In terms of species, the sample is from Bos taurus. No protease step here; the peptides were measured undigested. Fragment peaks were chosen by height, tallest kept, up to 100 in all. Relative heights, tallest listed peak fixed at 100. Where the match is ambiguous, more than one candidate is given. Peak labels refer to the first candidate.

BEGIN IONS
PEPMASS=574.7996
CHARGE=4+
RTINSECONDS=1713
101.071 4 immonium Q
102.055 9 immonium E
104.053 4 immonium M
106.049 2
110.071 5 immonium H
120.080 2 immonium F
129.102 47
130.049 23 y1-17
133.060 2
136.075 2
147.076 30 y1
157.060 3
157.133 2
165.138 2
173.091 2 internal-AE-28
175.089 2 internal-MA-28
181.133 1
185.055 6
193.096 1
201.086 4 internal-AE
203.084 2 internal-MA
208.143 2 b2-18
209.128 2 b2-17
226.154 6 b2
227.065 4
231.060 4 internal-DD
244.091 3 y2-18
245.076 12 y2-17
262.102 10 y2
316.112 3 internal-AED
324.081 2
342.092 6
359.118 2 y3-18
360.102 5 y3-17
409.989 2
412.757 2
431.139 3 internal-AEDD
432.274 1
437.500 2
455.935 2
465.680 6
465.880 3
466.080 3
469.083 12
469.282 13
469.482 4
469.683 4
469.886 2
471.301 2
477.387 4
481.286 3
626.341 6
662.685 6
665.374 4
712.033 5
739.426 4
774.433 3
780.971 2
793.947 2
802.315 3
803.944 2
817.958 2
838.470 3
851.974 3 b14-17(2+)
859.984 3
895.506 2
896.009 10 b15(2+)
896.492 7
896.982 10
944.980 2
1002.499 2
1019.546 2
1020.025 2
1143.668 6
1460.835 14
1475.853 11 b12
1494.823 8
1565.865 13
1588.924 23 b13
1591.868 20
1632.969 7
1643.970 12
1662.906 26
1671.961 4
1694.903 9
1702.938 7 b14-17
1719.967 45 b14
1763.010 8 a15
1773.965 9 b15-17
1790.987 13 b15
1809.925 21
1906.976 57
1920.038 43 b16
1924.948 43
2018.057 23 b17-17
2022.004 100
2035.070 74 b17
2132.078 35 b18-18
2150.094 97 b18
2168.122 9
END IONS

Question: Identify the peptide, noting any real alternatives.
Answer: KPPVRKFVHEKEIMAEDDQ [confident]

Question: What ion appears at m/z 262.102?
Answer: Peak at m/z 262.102, assigned y2: the last 2 residues (DQ), charge 1+.

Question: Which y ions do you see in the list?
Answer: y1 and y2.

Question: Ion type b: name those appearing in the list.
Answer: b2, b12, b13, b14, b15, b16, b17 and b18.